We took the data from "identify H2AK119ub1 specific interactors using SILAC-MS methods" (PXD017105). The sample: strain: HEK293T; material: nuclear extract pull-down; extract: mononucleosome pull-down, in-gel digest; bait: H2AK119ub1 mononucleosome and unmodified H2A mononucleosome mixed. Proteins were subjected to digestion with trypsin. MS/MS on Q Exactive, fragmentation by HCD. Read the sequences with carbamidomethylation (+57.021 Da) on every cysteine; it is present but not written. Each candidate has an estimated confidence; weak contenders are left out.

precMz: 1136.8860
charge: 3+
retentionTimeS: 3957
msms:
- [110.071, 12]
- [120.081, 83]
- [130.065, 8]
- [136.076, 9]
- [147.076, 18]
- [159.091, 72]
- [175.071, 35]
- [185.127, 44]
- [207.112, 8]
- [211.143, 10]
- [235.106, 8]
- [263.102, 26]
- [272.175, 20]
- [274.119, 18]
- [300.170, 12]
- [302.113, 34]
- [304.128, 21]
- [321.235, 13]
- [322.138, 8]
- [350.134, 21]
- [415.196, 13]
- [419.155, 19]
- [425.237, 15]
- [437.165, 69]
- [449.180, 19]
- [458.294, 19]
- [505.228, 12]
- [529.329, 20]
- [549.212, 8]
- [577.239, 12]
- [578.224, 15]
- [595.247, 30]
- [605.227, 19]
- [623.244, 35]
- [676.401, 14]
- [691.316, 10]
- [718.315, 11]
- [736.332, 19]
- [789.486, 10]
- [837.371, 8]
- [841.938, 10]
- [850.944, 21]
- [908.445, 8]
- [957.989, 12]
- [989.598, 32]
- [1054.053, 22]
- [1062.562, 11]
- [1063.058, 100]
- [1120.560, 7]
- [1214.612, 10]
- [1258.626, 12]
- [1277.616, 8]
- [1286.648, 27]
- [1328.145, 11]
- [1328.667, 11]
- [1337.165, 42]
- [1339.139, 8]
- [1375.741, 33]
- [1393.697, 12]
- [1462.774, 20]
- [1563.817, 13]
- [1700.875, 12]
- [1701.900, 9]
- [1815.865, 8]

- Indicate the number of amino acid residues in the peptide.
  31 residues.

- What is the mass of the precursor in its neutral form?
  The m/z less the proton mass (1.00728), all multiplied by 3, is 3407.636 Da.

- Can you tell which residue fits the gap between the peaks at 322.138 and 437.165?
  The gap comes to 115.027. The residue that fits is aspartate (D), residue mass 115.027.

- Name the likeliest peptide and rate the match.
  SSFDWLTGSSTDPLVDHTSPSSDSLLFAHK(+8)R(+10)
Confidence in the match: 99%

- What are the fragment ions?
  m/z 185.127: y_1+
m/z 321.235: y_2+
m/z 458.294: y_3+
m/z 529.329: y_4+
m/z 676.401: y_5+
m/z 789.486: y_6+
m/z 989.598: y_8+
m/z 1375.741: y_12+
m/z 1462.774: y_13+
m/z 1563.817: y_14+
m/z 1700.875: y_15+
m/z 850.944: y_15++
m/z 957.989: y_17++
m/z 1063.058: y_19++
m/z 1214.612: y_22++
m/z 1286.648: y_24++
m/z 1337.165: y_25++
m/z 1393.697: y_26++
m/z 175.071: b_2+
m/z 322.138: b_3+
m/z 437.165: b_4+
m/z 623.244: b_5+
m/z 736.332: b_6+
m/z 837.371: b_7+
m/z 841.938: y_15-H2O++
m/z 1054.053: y_19-H2O++
m/z 1328.145: y_25-H2O++
m/z 304.128: b_3-H2O+
m/z 419.155: b_4-H2O+
m/z 605.227: b_5-H2O+
m/z 718.315: b_6-H2O+
m/z 147.076: a_2+
m/z 595.247: a_5+
m/z 207.112: internal SF-CO
m/z 211.143: internal PL
m/z 235.106: internal SF
m/z 263.102: internal FD
m/z 272.175: internal WL-CO
m/z 274.119: internal DW-CO
m/z 300.170: internal WL
m/z 302.113: internal DW
m/z 350.134: internal SFD
m/z 415.196: internal DWL
m/z 425.237: internal DPLV
m/z 449.180: internal FDW
m/z 110.071: imm(H)
m/z 120.081: imm(F)
m/z 159.091: imm(W)

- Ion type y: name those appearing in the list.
  y1, y2, y3, y4, y5, y6, y8, y12, y13, y14, y15, y17, y19, y22, y24, y25 and y26.